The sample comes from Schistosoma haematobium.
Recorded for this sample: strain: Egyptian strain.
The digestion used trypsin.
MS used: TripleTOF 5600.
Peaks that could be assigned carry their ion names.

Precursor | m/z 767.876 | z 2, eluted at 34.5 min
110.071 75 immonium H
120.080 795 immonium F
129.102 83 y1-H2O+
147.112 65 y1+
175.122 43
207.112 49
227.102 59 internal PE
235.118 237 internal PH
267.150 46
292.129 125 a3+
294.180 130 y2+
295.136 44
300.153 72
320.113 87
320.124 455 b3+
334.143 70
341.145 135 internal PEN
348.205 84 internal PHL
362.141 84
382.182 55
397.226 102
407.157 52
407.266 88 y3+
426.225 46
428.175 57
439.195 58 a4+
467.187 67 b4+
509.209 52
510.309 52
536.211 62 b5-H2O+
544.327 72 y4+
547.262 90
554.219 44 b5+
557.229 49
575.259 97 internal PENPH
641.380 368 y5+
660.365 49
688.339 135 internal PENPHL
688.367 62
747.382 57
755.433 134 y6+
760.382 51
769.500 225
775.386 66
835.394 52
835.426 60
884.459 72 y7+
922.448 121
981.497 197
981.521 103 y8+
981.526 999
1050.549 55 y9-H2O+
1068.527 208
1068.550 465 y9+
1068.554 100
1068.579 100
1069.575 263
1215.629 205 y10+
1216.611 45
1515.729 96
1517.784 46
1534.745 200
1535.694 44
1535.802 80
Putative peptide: DGFFSPENPHLFK [confident, 99%]
Modified residues: none
Elemental formula: C73H99N17O20
Share of listed intensity explained: 51%
Protein: Alpha-1,4 glucan phosphorylase (MS3_00004566, A0A095AGK7)
Location: 743-755
Measured neutral mass: 1533.737 Da